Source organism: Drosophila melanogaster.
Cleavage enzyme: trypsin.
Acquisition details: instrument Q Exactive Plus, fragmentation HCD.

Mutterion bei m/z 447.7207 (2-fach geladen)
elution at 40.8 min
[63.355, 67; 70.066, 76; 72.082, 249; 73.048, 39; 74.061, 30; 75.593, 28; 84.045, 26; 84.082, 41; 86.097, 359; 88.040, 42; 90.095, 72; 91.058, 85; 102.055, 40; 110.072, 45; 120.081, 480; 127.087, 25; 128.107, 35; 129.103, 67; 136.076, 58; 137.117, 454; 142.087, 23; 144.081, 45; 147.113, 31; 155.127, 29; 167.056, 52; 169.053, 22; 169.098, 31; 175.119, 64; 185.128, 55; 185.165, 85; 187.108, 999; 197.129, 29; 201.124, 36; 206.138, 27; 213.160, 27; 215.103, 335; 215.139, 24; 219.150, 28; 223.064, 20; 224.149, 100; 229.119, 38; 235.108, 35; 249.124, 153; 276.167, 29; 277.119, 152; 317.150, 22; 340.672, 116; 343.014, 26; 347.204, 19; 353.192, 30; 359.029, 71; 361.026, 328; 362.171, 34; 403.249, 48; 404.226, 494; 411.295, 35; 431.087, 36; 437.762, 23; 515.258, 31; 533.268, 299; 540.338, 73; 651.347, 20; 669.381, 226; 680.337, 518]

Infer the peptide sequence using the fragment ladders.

From precursor m/z 447.7207 and charge 2+, the neutral mass comes to 893.427 Da.

y series, read from the C-terminus, starting from water plus a proton (19.018):
y1 175.119: +156.101 = R
y2 276.167: +101.048 = T
y3 347.204: +71.037 = A
y4 404.226: +57.022 = G
y5 533.268: +129.042 = E
y6 680.337: +147.069 = F
From the last y ion to the intact peptide (MH+): 214.10 = maybe D + V; order not shown

b series, N-terminal residue first, counted from a proton (1.007):
b2 215.103: +214.096 = maybe D + V; order not shown
b3 362.171: +147.068 = F

From these steps alone: [gap 214.096]FEGATR.

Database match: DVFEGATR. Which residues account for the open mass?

The gap of 214.096 is DV, calculated 214.095.
Calculated mass 893.424 Da; observed 893.427 Da.

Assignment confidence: 99%
Identified fragments: {"72.082": "immonium V", "74.061": "immonium T", "84.045": "immonium E-H2O", "88.040": "a_1", "102.055": "immonium E", "120.081": "immonium F", "175.119": "y_1", "187.108": "a_2", "215.103": "b_2", "249.124": "int. FE-CO", "276.167": "y_2", "277.119": "int. FE", "340.672": "y_6++", "347.204": "y_3", "362.171": "b_3", "404.226": "y_4", "515.258": "y_5-H2O", "533.268": "y_5", "680.337": "y_6"}